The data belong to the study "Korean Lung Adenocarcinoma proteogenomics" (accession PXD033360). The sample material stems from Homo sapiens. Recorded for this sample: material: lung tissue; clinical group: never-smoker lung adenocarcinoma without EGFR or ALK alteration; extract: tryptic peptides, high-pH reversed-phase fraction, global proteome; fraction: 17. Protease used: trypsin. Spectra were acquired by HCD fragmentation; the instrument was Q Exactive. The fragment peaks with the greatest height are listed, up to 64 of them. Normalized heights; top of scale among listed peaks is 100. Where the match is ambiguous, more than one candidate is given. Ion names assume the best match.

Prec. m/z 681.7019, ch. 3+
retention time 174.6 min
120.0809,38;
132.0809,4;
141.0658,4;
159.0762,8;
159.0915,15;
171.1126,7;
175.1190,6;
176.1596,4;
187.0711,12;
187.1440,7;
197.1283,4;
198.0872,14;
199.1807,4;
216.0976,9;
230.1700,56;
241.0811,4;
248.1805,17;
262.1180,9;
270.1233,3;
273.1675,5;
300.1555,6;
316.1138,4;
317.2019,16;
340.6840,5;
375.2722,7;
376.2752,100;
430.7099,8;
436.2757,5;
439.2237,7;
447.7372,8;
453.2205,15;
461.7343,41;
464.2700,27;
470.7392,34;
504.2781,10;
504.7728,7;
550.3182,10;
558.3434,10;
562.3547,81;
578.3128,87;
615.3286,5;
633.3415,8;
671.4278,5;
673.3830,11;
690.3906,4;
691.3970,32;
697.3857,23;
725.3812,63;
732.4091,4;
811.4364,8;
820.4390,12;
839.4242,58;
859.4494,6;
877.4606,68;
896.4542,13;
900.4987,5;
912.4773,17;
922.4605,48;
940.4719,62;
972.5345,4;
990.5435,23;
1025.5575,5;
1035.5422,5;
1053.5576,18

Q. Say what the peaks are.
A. {"376.2752": "y1", "562.3547": "y2", "691.3970": "y3", "820.4390": "y4", "877.4606": "y5", "990.5435": "y6", "317.2019": "b1", "464.2700": "b2", "578.3128": "b3", "725.3812": "b4", "839.4242": "b5", "940.4719": "b6", "1053.5576": "b7", "273.1675": "y2-NH3++", "673.3830": "y3-H2O", "859.4494": "y5-H2O", "972.5345": "y6-H2O", "922.4605": "b6-H2O", "1035.5422": "b7-H2O", "436.2757": "a2", "550.3182": "a3", "697.3857": "a4", "912.4773": "a6", "1025.5575": "a7", "159.0762": "int(GE-CO)", "171.1126": "int(LG)", "187.0711": "int(GE)", "198.0872": "int(NT-H2O)", "216.0976": "int(NT)", "262.1180": "int(FN)", "300.1555": "int(LGE)", "316.1138": "int(GEE)", "120.0809": "imm F", "159.0915": "imm W", "230.1700": "intact tag"}

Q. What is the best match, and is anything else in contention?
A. (+229.16)-SFNFNTLLGEEWK(+229.16) - near certain, 99%